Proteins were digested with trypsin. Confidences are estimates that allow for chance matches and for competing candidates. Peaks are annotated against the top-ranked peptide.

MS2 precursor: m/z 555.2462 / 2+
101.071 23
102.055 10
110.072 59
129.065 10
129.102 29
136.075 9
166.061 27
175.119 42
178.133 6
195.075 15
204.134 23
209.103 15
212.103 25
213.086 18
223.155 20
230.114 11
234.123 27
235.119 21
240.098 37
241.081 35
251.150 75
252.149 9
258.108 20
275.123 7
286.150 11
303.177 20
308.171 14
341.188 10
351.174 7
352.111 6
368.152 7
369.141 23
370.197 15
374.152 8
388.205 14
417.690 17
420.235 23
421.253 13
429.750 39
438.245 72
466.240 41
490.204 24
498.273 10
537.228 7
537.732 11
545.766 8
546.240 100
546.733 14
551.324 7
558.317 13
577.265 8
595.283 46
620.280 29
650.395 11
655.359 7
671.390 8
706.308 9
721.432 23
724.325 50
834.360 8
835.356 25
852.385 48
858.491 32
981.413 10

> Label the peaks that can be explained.
175.119 (y1), 303.177 (y2), 466.240 (y3), 595.283 (y4), 724.325 (y5), 852.385 (y6), 258.108 (b2), 286.150 (y2-NH3), 706.308 (y5-H2O), 835.356 (y6-NH3), 417.690 (y6-H2O++), 240.098 (b2-H2O), 241.081 (b2-NH3), 368.152 (b3-H2O), 369.141 (b3-NH3), 101.071 (a1), 230.114 (a2), 546.240 (precursor-H2O++), 546.733 (precursor-NH3++), 102.055 (imm E), 136.075 (imm Y)

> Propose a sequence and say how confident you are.
QEQEEYQR
Chance of being right: 99%
Next best: none

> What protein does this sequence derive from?
Unconventional myosin-Id (Myo1d, Q5SYD0), residues 418 to 425.

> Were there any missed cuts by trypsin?
No site was missed.

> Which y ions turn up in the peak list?
y1, y2, y3, y4, y5 and y6.

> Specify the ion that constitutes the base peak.
m/z 546.240: precursor-H2O++, the whole peptide after loss of water.